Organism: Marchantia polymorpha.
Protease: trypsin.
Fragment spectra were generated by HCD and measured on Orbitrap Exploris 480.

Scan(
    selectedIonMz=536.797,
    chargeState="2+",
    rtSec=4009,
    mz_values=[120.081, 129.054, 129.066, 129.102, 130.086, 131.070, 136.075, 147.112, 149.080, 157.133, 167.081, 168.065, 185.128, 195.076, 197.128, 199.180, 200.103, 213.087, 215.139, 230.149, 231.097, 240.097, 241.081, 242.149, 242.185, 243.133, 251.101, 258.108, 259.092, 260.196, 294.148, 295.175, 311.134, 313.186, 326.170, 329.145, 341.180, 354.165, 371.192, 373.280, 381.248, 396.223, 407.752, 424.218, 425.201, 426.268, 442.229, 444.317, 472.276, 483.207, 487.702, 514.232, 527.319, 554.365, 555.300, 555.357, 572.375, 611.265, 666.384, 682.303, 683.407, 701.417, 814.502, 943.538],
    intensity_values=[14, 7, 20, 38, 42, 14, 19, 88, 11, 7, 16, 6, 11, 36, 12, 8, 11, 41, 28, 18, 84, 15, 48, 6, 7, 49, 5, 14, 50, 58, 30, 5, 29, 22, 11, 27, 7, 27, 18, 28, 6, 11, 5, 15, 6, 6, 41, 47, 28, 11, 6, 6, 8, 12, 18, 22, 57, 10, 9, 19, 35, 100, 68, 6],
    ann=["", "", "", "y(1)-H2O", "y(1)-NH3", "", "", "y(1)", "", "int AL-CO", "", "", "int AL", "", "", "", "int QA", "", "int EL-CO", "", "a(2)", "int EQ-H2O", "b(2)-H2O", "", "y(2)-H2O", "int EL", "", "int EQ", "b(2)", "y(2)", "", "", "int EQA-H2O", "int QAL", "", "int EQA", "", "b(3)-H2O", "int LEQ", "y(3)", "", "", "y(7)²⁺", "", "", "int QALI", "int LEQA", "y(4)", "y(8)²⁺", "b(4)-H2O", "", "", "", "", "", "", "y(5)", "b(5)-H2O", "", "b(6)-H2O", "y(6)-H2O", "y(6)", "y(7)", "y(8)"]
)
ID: EELEQALIK
Estimated confidence: almost certain, 99%
Chemical formula: C47H81N11O17; Theoretical neutral mass: 1071.5812 Da; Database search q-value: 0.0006; Observed mass: 1071.579 Da; Specificity: one end was not made by the enzyme; Order taken from the database: none